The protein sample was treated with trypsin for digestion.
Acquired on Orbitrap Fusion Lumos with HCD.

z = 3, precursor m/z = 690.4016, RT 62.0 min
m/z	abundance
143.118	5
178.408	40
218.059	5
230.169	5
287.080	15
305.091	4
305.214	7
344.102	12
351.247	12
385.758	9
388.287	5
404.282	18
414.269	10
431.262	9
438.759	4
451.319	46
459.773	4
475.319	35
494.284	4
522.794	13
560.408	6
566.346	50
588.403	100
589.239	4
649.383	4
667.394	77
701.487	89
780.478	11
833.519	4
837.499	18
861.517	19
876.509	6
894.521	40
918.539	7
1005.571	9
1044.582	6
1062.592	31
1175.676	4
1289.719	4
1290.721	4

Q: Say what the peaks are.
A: 451.319: y1; 566.346: y2; 667.394: y3; 780.478: y4; 837.499: y5; 894.521: y6; 404.282: b1; 475.319: b2; 588.403: b3; 701.487: b4; 861.517: b5; 918.539: b6; 1005.571: b7; 1062.592: b8; 1175.676: b9; 1289.719: b11; 649.383: y3-H2O; 876.509: y6-H2O; 438.759: y6-H2O++; 1044.582: b8-H2O; 560.408: a3; 833.519: a5; 218.059: C(cam)G internal; 287.080: C(cam)GS-H2O internal; 305.091: C(cam)GS internal; 305.214: tag ion; 1290.721: b11 M+1

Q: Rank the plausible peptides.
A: (tmtpro)-VAIIC(cam)GSGLGGLTDK(tmtpro) (prob. 0.99)